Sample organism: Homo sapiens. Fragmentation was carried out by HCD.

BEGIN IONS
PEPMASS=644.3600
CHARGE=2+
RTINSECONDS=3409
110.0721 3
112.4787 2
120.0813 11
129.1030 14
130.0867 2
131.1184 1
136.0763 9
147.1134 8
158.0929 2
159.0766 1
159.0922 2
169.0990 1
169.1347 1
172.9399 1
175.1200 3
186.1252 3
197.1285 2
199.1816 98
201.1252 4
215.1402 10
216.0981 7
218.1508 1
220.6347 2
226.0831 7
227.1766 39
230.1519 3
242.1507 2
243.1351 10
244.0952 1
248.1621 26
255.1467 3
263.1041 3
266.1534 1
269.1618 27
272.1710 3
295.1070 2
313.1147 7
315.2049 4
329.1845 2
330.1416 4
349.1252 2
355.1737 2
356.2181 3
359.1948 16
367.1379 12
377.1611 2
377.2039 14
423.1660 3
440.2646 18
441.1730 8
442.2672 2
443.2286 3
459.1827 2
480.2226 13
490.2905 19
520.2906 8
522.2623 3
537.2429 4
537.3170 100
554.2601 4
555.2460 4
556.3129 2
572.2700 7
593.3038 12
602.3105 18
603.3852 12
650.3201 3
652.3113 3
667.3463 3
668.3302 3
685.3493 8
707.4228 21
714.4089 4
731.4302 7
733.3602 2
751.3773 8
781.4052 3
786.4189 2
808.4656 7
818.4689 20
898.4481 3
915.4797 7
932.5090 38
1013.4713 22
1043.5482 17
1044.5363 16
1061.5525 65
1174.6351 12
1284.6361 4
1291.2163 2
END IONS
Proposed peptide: LLENSQLLETK
ID confidence: 90%
Monoisotopic mass: 1286.7082 Da
Intensity explained: 55%
Cleavages seen: 10 of 10
Protein: C-Jun-amino-terminal kinase-interacting protein 3 (MAPK8IP3, Q9UPT6)
Protein's organism: Homo sapiens
Observed mass: 1286.705 Da
Residues the ladder does not order: none
Ions assigned:
129.10 y1-H2O
130.09 y1-NH3
147.11 y1
199.18 a2
215.14 int(LE-CO)
216.10 int(SQ)
226.08 int(EN-H2O)
227.18 b2
230.15 y2-H2O
242.15 int(QL)
243.14 int(LE)
244.10 int(EN)
248.16 y2
329.18 int(SQL)
330.14 int(NSQ)
356.22 b3
359.19 y3-H2O
377.20 y3
442.27 int(SQLL)
443.23 int(NSQL)
459.18 int(ENSQ)
490.29 y4
667.35 b6-H2O
668.33 b6-NH3
685.35 b6
714.41 y6-NH3
731.43 y6
781.41 b7-NH3
818.47 y7
915.48 y8-NH3
932.51 y8
1043.55 y9-H2O
1044.54 y9-NH3
1061.55 y9
1174.64 y10